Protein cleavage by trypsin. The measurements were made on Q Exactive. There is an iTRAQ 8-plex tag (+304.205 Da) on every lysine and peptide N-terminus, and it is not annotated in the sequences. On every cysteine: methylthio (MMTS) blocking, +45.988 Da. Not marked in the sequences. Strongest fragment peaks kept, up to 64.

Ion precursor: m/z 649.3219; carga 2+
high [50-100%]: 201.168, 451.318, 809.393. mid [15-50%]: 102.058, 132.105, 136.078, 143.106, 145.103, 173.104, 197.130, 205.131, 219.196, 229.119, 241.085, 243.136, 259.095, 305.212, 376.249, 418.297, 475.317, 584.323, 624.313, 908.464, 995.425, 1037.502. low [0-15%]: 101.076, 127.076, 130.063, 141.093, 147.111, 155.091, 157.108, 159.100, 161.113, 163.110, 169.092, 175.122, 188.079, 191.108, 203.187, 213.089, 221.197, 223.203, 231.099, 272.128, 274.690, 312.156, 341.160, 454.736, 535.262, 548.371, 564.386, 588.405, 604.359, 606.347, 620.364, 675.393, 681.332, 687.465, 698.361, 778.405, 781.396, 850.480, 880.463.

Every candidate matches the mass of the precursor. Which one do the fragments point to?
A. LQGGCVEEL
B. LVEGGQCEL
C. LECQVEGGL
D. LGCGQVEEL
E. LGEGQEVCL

The answer is D, LGCGQVEEL. Matched fragment ions of the b and y series: 5 for A, 3 for B, 2 for C, 8 for D and 4 for E.

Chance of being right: 99%
Peak labels:
809.393,b5
418.297,b1
243.136,y2-H2O
132.105,y1
475.317,b2
908.464,b6
1037.502,b7
305.212,tag ion
624.313,b3
681.332,b4
781.396,a5
880.463,a6